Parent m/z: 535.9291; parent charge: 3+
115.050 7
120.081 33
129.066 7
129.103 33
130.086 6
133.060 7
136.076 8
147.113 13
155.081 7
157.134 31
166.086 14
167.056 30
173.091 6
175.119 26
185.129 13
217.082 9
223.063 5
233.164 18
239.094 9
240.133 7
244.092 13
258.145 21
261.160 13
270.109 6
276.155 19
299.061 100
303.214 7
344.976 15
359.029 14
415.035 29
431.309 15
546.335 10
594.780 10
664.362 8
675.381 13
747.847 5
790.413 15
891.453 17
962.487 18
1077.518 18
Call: LATDQDATDEDKKR [99%]
Modified residues: none | Monoisotopic mass: 1604.7642 Da | Precursor mass error: +0.8 ppm | Share of listed intensity explained: 29% | Bonds covered: 10 of 13 | Protein's organism: Plasmodium falciparum | Observed mass: 1604.765 Da
Peak assignments:
157.134 → a2
175.119 → y1
185.129 → b2
303.214 → y2
431.309 → y3
546.335 → y4
594.780 → y10-NH3 2+
675.381 → y5
790.413 → y6
891.453 → y7
962.487 → y8
1077.518 → y9

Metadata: Derived from Plasmodium falciparum 3D7. Recorded for this sample: genotype: episomal PfRbx1-myc expression; treatment: Myc-Trap immunoprecipitation; extract: anti-Myc immunoprecipitate eluate. For digestion, trypsin was used. The instrument was Q Exactive HF, and the fragmentation method was HCD.